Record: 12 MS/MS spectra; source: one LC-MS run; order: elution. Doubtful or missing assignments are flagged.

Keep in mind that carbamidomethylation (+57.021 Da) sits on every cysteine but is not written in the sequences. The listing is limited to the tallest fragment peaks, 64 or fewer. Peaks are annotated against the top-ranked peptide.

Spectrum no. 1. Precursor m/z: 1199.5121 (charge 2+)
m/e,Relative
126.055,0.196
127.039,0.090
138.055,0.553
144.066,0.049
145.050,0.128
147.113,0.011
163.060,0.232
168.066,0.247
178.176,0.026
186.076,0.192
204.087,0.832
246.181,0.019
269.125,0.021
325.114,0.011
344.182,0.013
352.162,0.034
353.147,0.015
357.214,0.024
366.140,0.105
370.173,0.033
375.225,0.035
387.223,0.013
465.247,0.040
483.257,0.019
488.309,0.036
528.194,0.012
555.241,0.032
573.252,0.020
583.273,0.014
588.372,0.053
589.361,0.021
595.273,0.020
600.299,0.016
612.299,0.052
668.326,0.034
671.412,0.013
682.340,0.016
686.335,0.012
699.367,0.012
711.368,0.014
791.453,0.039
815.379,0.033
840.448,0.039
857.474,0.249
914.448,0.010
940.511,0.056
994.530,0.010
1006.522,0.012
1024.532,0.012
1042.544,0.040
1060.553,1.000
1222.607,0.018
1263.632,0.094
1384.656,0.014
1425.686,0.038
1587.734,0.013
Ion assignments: none made
Potential peptides: no reliable match

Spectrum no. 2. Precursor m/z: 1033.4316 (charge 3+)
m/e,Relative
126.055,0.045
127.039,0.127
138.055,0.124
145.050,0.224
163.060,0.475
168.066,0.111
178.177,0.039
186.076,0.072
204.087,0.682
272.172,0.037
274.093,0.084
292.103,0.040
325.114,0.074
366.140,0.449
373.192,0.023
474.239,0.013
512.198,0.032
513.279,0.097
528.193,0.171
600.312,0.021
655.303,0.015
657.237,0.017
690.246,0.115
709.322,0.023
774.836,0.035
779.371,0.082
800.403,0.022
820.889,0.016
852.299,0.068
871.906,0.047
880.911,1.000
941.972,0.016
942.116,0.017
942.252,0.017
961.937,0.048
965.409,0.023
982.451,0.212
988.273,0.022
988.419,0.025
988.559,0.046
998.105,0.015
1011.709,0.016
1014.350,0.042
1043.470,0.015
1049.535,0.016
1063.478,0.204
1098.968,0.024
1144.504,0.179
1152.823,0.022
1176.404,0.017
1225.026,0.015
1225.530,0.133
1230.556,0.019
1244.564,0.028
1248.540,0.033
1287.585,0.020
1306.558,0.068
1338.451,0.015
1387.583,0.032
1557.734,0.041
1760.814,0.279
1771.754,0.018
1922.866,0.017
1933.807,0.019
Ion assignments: 272.172: y2 +PR | 513.279: y5 +PGS | 600.312: y6 +S | 373.192: b3 +VIC | 474.239: b4 +T | 138.055: HexNAc fragment | 168.066: HexNAc-2H2O | 186.076: HexNAc-H2O | 204.087: HexNAc | 366.140: HexHexNAc | 528.193: Hex2HexNAc | 655.303: Y2^3+ | 709.322: Y3^3+ | 779.371: Y0^2+ | 880.911: Y1^2+ | 982.451: Y2^2+ | 1063.478: Y3^2+ | 1144.504: Y4^2+ | 1225.530: Y5^2+ | 1557.734: Y0 | 1760.814: Y1
Potential peptides: {"VICTGPNDTSPGSPR plus an N-glycan near 1541 Da; its composition is open": "probable"}

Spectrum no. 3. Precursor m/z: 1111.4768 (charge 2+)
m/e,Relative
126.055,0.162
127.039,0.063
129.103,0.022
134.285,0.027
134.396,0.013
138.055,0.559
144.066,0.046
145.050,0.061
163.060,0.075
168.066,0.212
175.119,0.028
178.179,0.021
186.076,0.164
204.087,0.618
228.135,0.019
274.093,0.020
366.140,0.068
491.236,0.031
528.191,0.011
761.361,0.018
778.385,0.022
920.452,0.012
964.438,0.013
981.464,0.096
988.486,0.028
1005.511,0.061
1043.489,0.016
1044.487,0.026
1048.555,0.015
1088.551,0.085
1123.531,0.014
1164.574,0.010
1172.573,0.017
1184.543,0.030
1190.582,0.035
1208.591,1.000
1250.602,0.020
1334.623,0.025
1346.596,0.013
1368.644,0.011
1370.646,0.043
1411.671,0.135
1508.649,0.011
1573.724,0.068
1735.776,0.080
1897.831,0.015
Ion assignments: 175.119: y1 +R | 778.385: y7 | 228.135: b2 +LN | 761.361: y7-NH3 | 138.055: HexNAc fragment | 144.066: HexNAc fragment | 168.066: HexNAc-2H2O | 186.076: HexNAc-H2O | 204.087: HexNAc | 366.140: HexHexNAc | 528.191: Hex2HexNAc | 1005.511: Y0 | 1208.591: Y1 | 1411.671: Y2 | 1573.724: Y3 | 1735.776: Y4 | 1897.831: Y5
Potential peptides: {"LNPGN[Glycan:HexNAc2Hex5]YTAR": "probable"}

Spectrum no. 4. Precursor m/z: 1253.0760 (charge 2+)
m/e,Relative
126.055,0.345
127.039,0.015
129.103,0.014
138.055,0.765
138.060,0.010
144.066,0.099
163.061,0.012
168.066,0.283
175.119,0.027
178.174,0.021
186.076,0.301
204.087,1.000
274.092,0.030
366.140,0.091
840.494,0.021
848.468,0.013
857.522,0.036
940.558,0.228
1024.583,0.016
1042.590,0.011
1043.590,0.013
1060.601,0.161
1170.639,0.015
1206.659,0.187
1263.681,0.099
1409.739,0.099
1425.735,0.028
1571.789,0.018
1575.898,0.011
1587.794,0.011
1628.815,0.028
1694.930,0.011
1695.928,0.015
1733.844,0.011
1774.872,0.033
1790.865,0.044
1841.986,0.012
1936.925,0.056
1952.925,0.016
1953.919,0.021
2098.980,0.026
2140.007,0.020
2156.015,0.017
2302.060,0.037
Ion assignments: none made
Potential peptides: not identified

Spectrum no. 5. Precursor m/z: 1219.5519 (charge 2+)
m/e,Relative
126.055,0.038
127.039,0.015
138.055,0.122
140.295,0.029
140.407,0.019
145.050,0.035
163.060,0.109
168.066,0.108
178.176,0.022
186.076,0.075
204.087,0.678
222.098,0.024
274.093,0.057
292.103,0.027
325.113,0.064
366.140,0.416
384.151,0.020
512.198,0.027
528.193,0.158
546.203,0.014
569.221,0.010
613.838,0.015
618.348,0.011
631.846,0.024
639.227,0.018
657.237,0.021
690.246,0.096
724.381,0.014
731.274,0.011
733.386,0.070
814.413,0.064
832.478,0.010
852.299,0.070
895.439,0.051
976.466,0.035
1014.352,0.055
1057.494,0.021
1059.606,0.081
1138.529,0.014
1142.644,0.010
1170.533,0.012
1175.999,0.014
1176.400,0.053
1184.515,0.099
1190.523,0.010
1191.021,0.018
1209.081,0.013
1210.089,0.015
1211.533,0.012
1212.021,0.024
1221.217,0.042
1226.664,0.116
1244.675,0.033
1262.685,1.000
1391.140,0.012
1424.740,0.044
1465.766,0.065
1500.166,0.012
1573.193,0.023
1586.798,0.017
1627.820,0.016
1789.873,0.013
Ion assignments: 618.348: y6 | 832.478: y8 +TI | 138.055: HexNAc fragment | 168.066: HexNAc-2H2O | 186.076: HexNAc-H2O | 204.087: HexNAc | 366.140: HexHexNAc | 528.193: Hex2HexNAc | 631.846: Y1^2+ | 733.386: Y2^2+ | 814.413: Y3^2+ | 895.439: Y4^2+ | 976.466: Y5^2+ | 1059.606: Y0 | 1262.685: Y1 | 1465.766: Y2 | 1627.820: Y3 | 1789.873: Y4
Potential peptides: {"NLTIVDSGLK plus an N-glycan near 1378 Da; its composition is open": "probable"}

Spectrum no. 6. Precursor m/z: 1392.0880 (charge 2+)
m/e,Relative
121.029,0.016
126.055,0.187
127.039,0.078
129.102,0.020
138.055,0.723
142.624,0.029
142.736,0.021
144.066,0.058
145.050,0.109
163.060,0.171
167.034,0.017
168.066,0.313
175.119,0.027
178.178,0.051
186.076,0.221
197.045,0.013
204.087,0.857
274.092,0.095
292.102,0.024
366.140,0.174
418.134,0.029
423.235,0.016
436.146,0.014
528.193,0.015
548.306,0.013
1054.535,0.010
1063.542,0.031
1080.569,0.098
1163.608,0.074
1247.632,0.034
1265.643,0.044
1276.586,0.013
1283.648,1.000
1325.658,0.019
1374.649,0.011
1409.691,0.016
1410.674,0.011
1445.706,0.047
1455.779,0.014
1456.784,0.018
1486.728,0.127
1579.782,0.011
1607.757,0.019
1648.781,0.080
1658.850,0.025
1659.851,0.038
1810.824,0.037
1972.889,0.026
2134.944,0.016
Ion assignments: 175.119: y1 +R | 423.235: y3 +TF | 138.055: HexNAc fragment | 144.066: HexNAc fragment | 168.066: HexNAc-2H2O | 186.076: HexNAc-H2O | 204.087: HexNAc | 366.140: HexHexNAc | 528.193: Hex2HexNAc | 1080.569: Y0 | 1283.648: Y1 | 1486.728: Y2 | 1648.781: Y3 | 1810.824: Y4 | 1972.889: Y5
Potential peptides: {"LSITNETFR, glycosylated (about 1703 Da of glycan, composition uncertain)": "probable"}

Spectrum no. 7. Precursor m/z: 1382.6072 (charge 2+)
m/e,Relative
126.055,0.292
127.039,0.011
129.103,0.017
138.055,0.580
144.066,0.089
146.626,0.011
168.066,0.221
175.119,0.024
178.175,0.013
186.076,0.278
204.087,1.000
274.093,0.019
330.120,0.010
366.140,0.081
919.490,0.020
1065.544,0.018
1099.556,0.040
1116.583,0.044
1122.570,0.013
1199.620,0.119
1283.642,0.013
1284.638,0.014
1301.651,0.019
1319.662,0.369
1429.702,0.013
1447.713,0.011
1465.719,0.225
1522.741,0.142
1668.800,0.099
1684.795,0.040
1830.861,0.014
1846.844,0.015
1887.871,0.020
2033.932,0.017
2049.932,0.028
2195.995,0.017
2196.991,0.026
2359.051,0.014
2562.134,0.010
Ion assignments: none made
Potential peptides: unidentified

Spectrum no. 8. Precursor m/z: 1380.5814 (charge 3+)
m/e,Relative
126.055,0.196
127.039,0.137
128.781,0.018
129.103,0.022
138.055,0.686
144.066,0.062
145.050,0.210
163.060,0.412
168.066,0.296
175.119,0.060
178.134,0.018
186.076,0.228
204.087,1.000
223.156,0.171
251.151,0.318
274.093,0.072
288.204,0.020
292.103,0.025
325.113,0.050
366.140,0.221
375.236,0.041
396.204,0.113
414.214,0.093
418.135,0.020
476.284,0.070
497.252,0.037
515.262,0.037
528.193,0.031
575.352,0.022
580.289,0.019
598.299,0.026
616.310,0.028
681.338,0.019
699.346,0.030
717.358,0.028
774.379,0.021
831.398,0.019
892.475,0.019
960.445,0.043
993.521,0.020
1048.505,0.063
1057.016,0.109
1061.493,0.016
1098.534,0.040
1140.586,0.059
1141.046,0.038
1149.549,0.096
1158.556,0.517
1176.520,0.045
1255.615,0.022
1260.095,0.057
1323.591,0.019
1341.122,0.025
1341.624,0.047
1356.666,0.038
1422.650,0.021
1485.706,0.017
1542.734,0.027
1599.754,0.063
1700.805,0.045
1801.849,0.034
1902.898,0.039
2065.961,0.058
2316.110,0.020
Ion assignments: 175.119: y1 +R | 288.204: y2 +L | 375.236: y3 +S | 476.284: y4 +T | 575.352: y5 +V | 251.151: b2 +HL | 414.214: b3 +Y | 515.262: b4 +T | 616.310: b5 +T | 717.358: b6 +T | 774.379: b7 +G | 831.398: b8 +G | 960.445: b9 +E | 1061.493: b10 +T | 1176.520: b11 +D | 1323.591: b12 +F | 396.204: b3-H2O | 497.252: b4-H2O | 598.299: b5-H2O | 223.156: a2 | 138.055: HexNAc fragment | 144.066: HexNAc fragment | 168.066: HexNAc-2H2O | 186.076: HexNAc-H2O | 204.087: HexNAc | 366.140: HexHexNAc | 528.193: Hex2HexNAc | 1057.016: Y0^2+ | 1158.556: Y1^2+ | 1260.095: Y2^2+ | 1341.122: Y3^2+ | 2316.110: Y1 | 1341.624: Y3^2+ isotope
Potential peptides: {"HLYTTTGGETDFTNVTSLR plus an N-glycan near 2027 Da; its composition is open": "probable"}

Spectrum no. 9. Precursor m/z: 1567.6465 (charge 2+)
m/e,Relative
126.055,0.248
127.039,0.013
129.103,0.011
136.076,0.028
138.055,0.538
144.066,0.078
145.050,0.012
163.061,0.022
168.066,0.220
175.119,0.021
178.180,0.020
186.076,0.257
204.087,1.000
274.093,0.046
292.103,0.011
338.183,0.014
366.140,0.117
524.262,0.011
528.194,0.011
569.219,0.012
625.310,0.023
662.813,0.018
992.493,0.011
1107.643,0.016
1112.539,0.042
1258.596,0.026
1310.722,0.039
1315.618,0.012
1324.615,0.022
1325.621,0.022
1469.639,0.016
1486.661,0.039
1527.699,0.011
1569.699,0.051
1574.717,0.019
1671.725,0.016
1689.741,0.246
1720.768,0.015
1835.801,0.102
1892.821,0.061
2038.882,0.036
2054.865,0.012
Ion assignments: 175.119: y1 +R | 338.183: y2 +Y | 524.262: y3 +W | 625.310: y4 +T | 138.055: HexNAc fragment | 144.066: HexNAc fragment | 168.066: HexNAc-2H2O | 186.076: HexNAc-H2O | 204.087: HexNAc | 366.140: HexHexNAc | 528.194: Hex2HexNAc | 1486.661: Y0 | 1689.741: Y1 | 1835.801: Y1+Fuc | 1892.821: Y2 | 2038.882: Y2+Fuc | 2054.865: Y3 | 136.076: imm. Y
Potential peptides: {"DSYPDGNITWYR, glycosylated (about 1648 Da of glycan, composition uncertain)": "probable"}

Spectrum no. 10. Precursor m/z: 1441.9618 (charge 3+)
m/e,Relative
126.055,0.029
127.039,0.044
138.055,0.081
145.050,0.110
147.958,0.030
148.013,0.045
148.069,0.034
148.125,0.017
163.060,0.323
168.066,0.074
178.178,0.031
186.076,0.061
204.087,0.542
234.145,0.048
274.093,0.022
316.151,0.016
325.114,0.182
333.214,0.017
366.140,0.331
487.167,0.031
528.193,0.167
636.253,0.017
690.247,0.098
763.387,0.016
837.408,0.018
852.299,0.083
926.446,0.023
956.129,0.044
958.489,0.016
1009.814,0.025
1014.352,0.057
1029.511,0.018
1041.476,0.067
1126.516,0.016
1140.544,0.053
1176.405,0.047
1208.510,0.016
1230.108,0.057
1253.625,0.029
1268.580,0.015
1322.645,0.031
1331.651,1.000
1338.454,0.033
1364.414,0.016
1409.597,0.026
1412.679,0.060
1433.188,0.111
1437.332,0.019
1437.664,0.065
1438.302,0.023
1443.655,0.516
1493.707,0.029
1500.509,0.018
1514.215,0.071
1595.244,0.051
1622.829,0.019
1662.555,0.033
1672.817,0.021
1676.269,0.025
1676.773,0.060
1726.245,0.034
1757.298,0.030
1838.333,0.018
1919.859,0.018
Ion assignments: 234.145: y2 +SK | 333.214: y3 +V | 763.387: y7 | 926.446: y8 +Y | 1041.476: y9 +D | 1140.544: y10 +V | 1253.625: y11 +I | 1672.817: y15 | 138.055: HexNAc fragment | 168.066: HexNAc-2H2O | 186.076: HexNAc-H2O | 204.087: HexNAc | 366.140: HexHexNAc | 528.193: Hex2HexNAc | 1009.814: Y3^3+ | 1230.108: Y0^2+ | 1331.651: Y1^2+ | 1433.188: Y2^2+ | 1514.215: Y3^2+ | 1595.244: Y4^2+ | 1676.269: Y5^2+ | 316.151: internal DSL | 1676.773: Y5^2+ isotope
Potential peptides: {"IQFGGAN[Glycan:HexNAc2Hex9]VSGFQIVDYDDSLVSK": "probable"}

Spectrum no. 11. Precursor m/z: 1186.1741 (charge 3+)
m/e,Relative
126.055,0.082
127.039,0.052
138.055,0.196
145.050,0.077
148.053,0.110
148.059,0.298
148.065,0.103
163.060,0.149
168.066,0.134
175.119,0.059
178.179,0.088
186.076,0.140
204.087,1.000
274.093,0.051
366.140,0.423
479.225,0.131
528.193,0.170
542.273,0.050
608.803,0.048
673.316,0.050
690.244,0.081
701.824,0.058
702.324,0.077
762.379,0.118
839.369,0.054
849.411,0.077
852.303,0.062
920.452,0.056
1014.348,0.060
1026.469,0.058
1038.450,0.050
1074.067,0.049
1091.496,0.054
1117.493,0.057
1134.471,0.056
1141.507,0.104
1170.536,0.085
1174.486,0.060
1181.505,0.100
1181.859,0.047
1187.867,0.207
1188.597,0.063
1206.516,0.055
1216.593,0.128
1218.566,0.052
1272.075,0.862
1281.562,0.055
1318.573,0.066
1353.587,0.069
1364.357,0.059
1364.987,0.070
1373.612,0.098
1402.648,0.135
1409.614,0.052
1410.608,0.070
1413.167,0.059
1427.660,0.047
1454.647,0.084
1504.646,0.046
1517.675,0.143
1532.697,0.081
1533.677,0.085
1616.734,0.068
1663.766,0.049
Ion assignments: 175.119: y1 +R | 542.273: y4 +GFY | 1091.496: y8 | 1206.516: y9 +D | 1402.648: y11 +PV | 701.824: y11^2+ | 1517.675: y12 +D | 1616.734: y13 +V | 138.055: HexNAc fragment | 168.066: HexNAc-2H2O | 186.076: HexNAc-H2O | 204.087: HexNAc | 366.140: HexHexNAc | 528.193: Hex2HexNAc | 1170.536: Y0^2+ | 1272.075: Y1^2+ | 1373.612: Y2^2+ | 1454.647: Y3^2+ | 702.324: y11^2+ isotope
Potential peptides: {"FFN[Glycan:HexNAc2Hex5]DSIVDPVDSEWFGFYR": "probable"}

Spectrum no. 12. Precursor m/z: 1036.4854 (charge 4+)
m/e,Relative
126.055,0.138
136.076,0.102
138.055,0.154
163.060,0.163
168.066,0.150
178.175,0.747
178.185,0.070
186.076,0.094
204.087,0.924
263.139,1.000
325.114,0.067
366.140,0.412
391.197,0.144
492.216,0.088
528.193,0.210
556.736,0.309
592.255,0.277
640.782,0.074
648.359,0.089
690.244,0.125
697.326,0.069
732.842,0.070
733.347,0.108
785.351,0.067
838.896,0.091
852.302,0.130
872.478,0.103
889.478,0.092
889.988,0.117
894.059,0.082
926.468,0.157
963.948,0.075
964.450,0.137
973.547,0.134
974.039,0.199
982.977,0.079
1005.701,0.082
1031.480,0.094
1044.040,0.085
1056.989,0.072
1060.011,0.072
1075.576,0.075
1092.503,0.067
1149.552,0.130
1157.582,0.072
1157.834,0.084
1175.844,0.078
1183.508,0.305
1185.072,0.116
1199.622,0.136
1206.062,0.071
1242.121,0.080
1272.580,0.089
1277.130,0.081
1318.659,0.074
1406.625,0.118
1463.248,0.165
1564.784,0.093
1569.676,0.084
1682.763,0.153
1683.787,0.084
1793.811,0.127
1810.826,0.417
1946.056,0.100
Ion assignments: 492.216: b9^2+ | 556.736: b10^2+ +E | 1183.508: b11 +A | 592.255: b11^2+ | 640.782: b12^2+ +P | 697.326: b13^2+ +L | 732.842: b14^2+ +A | 963.948: b18^2+ | 1056.989: b19^2+ +W | 1092.503: b20^2+ +A | 138.055: HexNAc fragment | 168.066: HexNAc-2H2O | 186.076: HexNAc-H2O | 204.087: HexNAc | 366.140: HexHexNAc | 528.193: Hex2HexNAc | 1463.248: Y0^2+ | 1564.784: Y1^2+ | 136.076: imm. Y | 733.347: b14^2+ isotope | 964.450: b18^2+ isotope
Potential peptides: {"HPEETGGFQEAPLAYDAIWALALALN[Glycan:HexNAc2Hex5]K selected as M+1": "probable"}

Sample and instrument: Proteins reduced (DTT), alkylated (iodoacetamide), trypsin digested twice, desalted on C18/HLB; intact glycopeptides enriched by Oasis MAX and/or ZIC-HILIC in different orders; some treated with exoglycosidases; LC-MS/MS on Orbitrap Fusion Lumos with stepped collision energy. Sample conditions: organism: Mus musculus; material: brain; treatment: untreated; extract: MAX glycopeptide enrichment. The enzyme used for digestion was trypsin. The spectra come from Orbitrap Fusion Lumos, and fragmentation was by HCD.